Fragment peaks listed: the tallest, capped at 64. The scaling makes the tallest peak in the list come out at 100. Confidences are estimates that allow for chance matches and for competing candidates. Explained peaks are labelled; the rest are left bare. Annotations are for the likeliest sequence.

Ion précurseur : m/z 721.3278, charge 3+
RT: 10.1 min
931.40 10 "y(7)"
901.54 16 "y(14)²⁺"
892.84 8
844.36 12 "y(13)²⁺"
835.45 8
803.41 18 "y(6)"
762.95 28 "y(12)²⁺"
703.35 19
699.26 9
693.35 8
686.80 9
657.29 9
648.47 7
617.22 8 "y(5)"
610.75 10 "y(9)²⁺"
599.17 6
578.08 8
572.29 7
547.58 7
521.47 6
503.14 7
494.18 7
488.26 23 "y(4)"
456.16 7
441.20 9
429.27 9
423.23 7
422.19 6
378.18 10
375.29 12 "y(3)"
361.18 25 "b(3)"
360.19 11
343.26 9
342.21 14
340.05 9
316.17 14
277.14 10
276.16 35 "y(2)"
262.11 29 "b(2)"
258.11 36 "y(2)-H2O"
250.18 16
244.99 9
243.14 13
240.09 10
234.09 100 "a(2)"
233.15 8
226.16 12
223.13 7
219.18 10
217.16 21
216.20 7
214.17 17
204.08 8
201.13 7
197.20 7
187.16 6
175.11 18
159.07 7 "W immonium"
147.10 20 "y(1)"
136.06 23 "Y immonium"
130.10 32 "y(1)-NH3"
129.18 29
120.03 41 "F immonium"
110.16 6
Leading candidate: NFVNYSGC(cam)C(cam)EKWELVEK (prob. 99%)
PTMs: carbamidomethylation on C8 and carbamidomethylation on C9 | Intensity explained: 52% | Bond coverage: 12 of 16 | Measured neutral mass: 2160.962 Da | Residues whose order the peaks leave open: N1-F2, S6-C8, C9-E10

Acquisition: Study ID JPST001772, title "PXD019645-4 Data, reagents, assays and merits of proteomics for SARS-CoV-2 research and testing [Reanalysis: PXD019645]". Cell lysates digested, fractionated, analysed by LC-MS/MS on an Orbitrap Fusion Lumos. The peptides come from proteins digested with trypsin. Measurements were performed with Orbitrap Fusion Lumos as the instrument. The fragment scans are low resolution (about ±0.5 m/z).